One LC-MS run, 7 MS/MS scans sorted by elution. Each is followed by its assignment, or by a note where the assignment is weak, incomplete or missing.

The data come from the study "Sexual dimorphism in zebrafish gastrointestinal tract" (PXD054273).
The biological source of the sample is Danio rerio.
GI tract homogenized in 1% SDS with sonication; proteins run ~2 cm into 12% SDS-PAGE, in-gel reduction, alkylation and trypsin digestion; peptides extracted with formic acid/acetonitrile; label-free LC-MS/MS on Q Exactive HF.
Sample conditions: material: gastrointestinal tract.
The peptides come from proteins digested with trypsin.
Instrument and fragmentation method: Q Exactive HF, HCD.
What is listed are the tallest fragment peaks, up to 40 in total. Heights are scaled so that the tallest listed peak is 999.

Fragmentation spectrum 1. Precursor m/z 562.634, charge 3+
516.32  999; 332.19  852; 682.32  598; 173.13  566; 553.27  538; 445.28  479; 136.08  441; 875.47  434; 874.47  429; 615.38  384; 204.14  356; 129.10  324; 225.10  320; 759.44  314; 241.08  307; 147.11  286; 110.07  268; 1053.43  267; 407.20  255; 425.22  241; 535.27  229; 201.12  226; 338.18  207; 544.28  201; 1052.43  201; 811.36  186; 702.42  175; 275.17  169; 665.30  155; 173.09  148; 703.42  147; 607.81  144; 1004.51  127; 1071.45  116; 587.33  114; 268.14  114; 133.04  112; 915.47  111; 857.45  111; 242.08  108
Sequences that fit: unidentified

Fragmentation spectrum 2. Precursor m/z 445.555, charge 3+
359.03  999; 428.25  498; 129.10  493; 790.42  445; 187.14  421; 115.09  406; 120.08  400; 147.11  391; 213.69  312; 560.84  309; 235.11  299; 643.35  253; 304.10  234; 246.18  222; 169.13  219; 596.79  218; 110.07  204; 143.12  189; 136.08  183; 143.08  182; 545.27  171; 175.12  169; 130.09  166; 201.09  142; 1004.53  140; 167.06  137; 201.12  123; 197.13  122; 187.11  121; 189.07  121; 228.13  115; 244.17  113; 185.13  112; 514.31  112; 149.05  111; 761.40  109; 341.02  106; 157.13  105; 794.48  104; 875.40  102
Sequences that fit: {"AAGMDVFENRPK": 0.99}
PTMs: none
Monoisotopic mass: 1333.6449 Da
Source protein: glutathione transferase (gstt1b, Q6PH41)
Specificity: one end was not made by the enzyme
What each peak is:
129.10 y1-H2O
790.42 y6
115.09 a2
120.08 Imm-F
147.11 y1
643.35 y5
304.10 internal-GMD
596.79 y10^2
143.08 b2
130.09 y1-NH3
244.17 y2
514.31 y4

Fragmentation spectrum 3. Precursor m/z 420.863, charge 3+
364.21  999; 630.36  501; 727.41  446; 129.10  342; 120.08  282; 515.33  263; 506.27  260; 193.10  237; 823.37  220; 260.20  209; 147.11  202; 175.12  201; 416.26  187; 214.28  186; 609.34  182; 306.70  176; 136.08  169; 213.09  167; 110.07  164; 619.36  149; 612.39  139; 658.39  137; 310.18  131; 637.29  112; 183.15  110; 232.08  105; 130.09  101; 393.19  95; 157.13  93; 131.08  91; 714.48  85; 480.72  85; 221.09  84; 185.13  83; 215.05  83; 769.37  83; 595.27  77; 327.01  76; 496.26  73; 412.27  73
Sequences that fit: {"ASAAHWFDAER": 0.90}
PTMs: none
Monoisotopic mass: 1259.5683 Da
Specificity: one end was not made by the enzyme
What each peak is:
120.08 Imm-F
823.37 y6
175.12 y1
110.07 Imm-H
637.29 y5
131.08 a2
480.72 y7^2
595.27 y10^2

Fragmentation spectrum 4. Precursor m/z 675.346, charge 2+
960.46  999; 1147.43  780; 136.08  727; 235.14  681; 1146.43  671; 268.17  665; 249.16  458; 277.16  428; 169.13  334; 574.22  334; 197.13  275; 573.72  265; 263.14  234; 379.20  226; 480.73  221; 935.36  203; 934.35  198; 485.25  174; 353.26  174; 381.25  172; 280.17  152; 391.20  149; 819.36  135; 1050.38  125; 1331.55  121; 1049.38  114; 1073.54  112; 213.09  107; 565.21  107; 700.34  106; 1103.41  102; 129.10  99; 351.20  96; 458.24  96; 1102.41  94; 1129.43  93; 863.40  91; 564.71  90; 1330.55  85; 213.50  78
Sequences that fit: {"YIIPYQNPE(+57.02)R": 0.70}
What each peak is:
960.46 y7
136.08 Imm-Y
249.16 a2
277.16 b2
480.73 y7^2
1073.54 y8
700.34 y5
458.24 y3
863.40 y6

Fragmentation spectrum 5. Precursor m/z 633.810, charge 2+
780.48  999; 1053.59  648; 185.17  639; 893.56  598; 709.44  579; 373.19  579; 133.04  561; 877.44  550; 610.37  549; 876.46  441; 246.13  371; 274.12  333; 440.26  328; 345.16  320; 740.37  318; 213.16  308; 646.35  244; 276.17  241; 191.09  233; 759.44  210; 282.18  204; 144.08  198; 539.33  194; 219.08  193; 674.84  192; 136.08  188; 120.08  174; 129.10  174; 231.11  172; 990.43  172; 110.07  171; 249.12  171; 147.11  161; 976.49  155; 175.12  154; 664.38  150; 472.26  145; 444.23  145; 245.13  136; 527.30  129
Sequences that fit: {"EFNPDYAAIAR": 0.60}
What each peak is:
876.46 y8
136.08 Imm-Y
120.08 Imm-F
249.12 a2
175.12 y1
664.38 y6

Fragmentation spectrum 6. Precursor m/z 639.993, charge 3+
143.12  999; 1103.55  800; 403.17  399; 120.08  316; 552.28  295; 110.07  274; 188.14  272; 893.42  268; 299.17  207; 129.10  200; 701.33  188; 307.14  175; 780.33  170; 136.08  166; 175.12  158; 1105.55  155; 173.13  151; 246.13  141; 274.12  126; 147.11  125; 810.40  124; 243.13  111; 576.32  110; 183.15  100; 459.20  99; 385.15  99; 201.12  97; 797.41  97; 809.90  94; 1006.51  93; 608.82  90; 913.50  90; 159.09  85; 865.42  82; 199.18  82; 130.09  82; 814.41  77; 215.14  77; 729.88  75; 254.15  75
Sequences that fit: not identified

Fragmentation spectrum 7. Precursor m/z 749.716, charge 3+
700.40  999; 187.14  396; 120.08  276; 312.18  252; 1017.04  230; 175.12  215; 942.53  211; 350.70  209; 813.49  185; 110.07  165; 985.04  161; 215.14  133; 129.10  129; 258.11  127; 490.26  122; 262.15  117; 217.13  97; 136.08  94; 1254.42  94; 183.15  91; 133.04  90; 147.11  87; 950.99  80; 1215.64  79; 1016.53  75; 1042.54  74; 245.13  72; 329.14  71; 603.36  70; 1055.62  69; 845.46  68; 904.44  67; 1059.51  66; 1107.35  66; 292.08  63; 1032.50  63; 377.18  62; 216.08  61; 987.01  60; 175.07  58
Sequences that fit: {"SSTADSNKLQC(+57.02)LEIPILSDR": 0.99}
PTMs: carbamidomethylation on C11
Monoisotopic mass: 2246.1213 Da
Specificity: one end was not made by the enzyme
What each peak is:
700.40 y6
175.12 y1
942.53 y8
350.70 y6^2
813.49 y7
258.11 b3-H2O
490.26 y4
133.04 Imm-C(cam)
950.99 y16^2
1215.64 y10
329.14 b4-H2O
1055.62 y9
904.44 b9
1032.50 b10
377.18 y3
175.07 b2